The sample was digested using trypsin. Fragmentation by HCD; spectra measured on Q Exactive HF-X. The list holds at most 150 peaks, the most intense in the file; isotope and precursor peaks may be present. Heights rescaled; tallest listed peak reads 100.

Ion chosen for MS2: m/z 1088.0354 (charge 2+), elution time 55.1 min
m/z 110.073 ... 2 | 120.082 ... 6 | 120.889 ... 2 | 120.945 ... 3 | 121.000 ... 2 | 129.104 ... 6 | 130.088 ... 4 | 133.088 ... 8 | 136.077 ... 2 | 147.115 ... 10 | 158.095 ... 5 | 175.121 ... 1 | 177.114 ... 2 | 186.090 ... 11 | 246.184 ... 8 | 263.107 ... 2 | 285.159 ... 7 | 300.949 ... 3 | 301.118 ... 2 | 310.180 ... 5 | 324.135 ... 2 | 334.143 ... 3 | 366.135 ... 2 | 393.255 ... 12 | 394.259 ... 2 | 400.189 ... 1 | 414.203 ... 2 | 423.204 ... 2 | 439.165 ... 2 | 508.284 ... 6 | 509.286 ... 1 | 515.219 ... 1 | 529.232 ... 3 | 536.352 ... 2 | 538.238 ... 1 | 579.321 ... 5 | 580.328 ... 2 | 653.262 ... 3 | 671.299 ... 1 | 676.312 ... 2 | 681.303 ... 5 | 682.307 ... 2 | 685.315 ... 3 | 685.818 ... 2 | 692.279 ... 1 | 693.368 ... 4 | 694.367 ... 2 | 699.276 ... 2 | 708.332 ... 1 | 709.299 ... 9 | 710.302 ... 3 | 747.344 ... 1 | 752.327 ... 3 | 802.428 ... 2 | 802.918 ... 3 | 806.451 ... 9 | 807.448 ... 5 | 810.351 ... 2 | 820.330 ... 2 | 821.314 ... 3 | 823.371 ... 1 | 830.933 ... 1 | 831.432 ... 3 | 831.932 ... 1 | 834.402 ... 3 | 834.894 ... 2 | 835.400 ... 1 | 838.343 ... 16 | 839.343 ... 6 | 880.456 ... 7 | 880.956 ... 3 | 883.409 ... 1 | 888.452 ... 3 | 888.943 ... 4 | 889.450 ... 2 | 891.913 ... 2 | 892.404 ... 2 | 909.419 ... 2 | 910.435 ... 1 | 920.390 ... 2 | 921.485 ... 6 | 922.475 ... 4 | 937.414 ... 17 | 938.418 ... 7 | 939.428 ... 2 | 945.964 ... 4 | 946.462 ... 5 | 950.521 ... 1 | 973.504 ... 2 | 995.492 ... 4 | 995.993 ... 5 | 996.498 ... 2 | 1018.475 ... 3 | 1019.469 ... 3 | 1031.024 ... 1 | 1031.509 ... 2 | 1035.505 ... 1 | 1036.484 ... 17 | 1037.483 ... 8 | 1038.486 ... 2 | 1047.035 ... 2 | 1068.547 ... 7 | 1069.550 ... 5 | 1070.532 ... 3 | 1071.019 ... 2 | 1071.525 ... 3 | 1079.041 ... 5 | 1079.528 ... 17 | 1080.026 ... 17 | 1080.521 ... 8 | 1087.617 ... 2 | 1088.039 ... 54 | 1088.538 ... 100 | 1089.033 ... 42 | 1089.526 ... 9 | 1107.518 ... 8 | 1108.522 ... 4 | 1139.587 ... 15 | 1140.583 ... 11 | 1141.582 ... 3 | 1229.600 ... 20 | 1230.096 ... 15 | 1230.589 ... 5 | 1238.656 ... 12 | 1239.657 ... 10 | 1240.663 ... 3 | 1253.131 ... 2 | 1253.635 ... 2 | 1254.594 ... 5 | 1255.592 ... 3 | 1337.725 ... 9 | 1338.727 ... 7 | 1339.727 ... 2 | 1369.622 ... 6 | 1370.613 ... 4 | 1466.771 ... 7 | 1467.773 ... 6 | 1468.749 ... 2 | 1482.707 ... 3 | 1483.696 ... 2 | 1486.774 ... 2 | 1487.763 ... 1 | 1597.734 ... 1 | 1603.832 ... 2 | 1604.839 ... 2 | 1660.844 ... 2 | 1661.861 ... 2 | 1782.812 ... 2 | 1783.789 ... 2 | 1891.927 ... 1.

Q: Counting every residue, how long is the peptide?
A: 20 residues long.

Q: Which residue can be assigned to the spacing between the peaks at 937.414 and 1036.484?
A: Gap 99.070: valine (V), residue mass 99.068.

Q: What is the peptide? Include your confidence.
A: NAVDN(deam)GHEVVAFDLNADFVK
ID confidence: almost certain, 99%

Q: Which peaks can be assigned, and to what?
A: 110.07 -> immonium H; 120.08 -> immonium F; 129.10 -> y1-H2O; 130.09 -> y1-NH3; 147.12 -> y1; 158.10 -> a2; 186.09 -> b2; 246.18 -> y2; 263.11 -> internal-FD; 285.16 -> b3; 301.12 -> internal-NAD; 324.14 -> internal-GHE; 334.14 -> internal-AFD; 393.26 -> y3; 394.26 -> y3 13C; 400.19 -> b4; 414.20 -> internal-DLNA; 423.20 -> internal-GHEV; 439.17 -> internal-N(deam)GHE; 508.28 -> y4; 509.29 -> y4 13C; 515.22 -> b5; 579.32 -> y5; 580.33 -> y5 13C; 676.31 -> b13-H2O^2; 681.30 -> a7; 682.31 -> a7 13C; 685.32 -> b13^2; 685.82 -> b13^2 13C; 692.28 -> b7-NH3; 693.37 -> y6; 694.37 -> y6 13C; 709.30 -> b7; 710.30 -> b7 13C; 802.43 -> y14^2; 806.45 -> y7; 807.45 -> y7 13C; 810.35 -> a8; 820.33 -> b8-H2O; 821.31 -> b8-NH3; 830.93 -> y15^2; 834.40 -> b16^2; 838.34 -> b8; 839.34 -> b8 13C; 888.45 -> y16^2; 891.91 -> b17^2; 909.42 -> a9; 920.39 -> b9-NH3; 921.49 -> y8; 937.41 -> b9; 938.42 -> b9 13C; 939.43 -> b9 13C2; 945.96 -> y17^2; 946.46 -> y17^2 13C; 995.49 -> y18^2; 995.99 -> y18^2 13C; 996.50 -> y18^2 13C2; 1018.48 -> b10-H2O; 1031.02 -> y19^2; 1036.48 -> b10; 1037.48 -> b10 13C; 1038.49 -> b10 13C2; 1068.55 -> y9; 1069.55 -> y9 13C; 1079.04 -> p-H2O^2; 1079.53 -> p-NH3^2; 1080.03 -> p-NH3^2 13C; 1080.52 -> p-NH3^2 13C2; 1088.04 -> p^2; 1088.54 -> p^2 13C; 1089.03 -> p^2 13C2; 1089.53 -> p^2 13C3; 1107.52 -> b11; 1108.52 -> b11 13C; 1139.59 -> y10; 1140.58 -> y10 13C; 1141.58 -> y10 13C2; 1238.66 -> y11; 1239.66 -> y11 13C; 1240.66 -> y11 13C2; 1254.59 -> b12; 1255.59 -> b12 13C; 1337.73 -> y12; 1338.73 -> y12 13C; 1339.73 -> y12 13C2; 1369.62 -> b13; 1466.77 -> y13; 1467.77 -> y13 13C; 1482.71 -> b14; 1603.83 -> y14; 1604.84 -> y14 13C; 1660.84 -> y15; 1782.81 -> b17

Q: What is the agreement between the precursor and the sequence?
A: The m/z should be 1088.0213 in theory, so the error is +13.0 ppm.

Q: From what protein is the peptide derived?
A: Decarboxylating 6-phosphogluconate dehydrogenase (gnd, A0AB35G114, Leuconostoc gelidum), residues 18 to 37.

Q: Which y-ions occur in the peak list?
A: y1, y2, y3, y4, y5, y6, y7, y8, y9, y10, y11, y12, y13, y14, y15, y16, y17, y18 and y19.

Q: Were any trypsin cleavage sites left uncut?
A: Missed cleavages: none.